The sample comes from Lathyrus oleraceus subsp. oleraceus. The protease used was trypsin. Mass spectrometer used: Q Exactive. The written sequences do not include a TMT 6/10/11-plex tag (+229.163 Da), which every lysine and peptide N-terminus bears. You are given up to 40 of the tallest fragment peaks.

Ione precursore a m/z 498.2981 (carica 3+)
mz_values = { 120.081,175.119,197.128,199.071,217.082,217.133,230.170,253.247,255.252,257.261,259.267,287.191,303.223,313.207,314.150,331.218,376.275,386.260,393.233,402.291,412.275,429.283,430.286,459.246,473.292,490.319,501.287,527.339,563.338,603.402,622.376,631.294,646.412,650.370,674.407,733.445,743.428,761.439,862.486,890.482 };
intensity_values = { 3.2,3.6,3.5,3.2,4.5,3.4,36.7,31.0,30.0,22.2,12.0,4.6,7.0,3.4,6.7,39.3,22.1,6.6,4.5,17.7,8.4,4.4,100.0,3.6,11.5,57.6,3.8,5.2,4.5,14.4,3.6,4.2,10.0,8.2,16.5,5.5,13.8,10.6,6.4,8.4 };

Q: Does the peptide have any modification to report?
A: The answer is no.

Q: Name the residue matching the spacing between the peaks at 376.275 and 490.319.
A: Spacing 114.044 -> asparagine (N), residue mass 114.043.

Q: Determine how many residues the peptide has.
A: It contains 9 residues.

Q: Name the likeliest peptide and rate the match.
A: {"TVPFSEINK": "99%"}

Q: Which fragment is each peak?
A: F immonium = 120.081, int(VP) = 197.128, int(SE-H2O) = 199.071, int(SE) = 217.082, intact tag = 230.170, a(1)+ = 303.223, b(1)+ = 331.218, y(1)+ = 376.275, a(2)+ = 402.291, b(2)-H2O+ = 412.275, b(2)+ = 430.286, y(2)-NH3+ = 473.292, y(2)+ = 490.319, b(3)+ = 527.339, y(3)+ = 603.402, a(4)+ = 646.412, b(4)+ = 674.407, a(5)+ = 733.445, b(5)-H2O+ = 743.428, b(5)+ = 761.439, a(6)+ = 862.486, b(6)+ = 890.482

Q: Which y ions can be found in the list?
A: y1, y2 and y3.

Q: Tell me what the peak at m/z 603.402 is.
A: Ion y(3)+ is the peak at m/z 603.402: the last 3 residues (INK), charge 1+.